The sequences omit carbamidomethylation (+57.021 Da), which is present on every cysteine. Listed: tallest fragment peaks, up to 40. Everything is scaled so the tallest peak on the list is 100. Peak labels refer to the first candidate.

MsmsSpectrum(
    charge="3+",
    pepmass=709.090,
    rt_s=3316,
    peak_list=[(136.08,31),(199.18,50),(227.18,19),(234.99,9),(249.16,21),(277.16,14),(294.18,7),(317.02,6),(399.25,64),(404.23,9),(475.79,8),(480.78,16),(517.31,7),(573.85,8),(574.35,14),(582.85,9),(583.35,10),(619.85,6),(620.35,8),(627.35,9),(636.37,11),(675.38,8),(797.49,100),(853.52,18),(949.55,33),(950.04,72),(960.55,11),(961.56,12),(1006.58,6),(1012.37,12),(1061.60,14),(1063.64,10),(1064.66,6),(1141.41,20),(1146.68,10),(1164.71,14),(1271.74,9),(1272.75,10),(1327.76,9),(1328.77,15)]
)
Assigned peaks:
797.49  y8
399.25  y8(2+)
136.08  immonium Y
480.78  y9(2+)
1061.60  y10
961.56  y9+i
960.55  y9
636.37  y12(2+)
1272.75  y12+i
1271.74  y12
Candidate sequences:
* [Carbamyl]-LKEKKLAPITYPQGLALAK (60%)
* anything else (40%)
Neutral mass: 2124.248 Da

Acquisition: This one is from Homo sapiens. The peptides result from digestion with trypsin. Fragmentation used: HCD.